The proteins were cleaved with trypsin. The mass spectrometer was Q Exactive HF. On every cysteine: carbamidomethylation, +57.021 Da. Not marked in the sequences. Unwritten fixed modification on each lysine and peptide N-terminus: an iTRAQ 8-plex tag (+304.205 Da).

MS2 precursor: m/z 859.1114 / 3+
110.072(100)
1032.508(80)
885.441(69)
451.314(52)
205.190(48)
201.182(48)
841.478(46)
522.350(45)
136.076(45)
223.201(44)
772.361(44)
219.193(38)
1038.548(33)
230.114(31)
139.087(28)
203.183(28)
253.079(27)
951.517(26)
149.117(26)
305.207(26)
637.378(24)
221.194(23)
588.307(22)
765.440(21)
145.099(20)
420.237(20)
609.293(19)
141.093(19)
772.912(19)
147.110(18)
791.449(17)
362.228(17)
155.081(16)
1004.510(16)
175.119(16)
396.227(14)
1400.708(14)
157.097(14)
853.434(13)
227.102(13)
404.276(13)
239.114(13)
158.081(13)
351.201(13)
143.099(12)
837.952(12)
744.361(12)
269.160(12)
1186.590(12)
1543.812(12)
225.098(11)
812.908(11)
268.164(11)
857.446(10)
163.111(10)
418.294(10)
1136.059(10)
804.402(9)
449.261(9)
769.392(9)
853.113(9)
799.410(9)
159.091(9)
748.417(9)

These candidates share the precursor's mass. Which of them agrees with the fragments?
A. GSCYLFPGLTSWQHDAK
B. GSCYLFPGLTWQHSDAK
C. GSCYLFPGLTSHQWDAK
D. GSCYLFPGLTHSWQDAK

Choice D, GSCYLFPGLTHSWQDAK. Matched b and y ions: 13 for A, 13 for B, 15 for C and 18 for D.

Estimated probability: 99%
What each peak is:
451.314 → y1
522.350 → y2
637.378 → y3
765.440 → y4
951.517 → y5
1038.548 → y6
588.307 → y7++
1543.812 → y11
362.228 → b1
449.261 → b2
609.293 → b3
772.361 → b4
885.441 → b5
1032.508 → b6
1186.590 → b8
1400.708 → b10
769.392 → b11++
812.908 → b12++
748.417 → y4-NH3
744.361 → a4
857.446 → a5
1004.510 → a6
853.113 → parent-H2O+++
853.434 → parent-NH3+++
155.081 → internal PG
225.098 → internal HS
239.114 → internal TH
268.164 → internal PGL
110.072 → immonium H
136.076 → immonium Y
159.091 → immonium W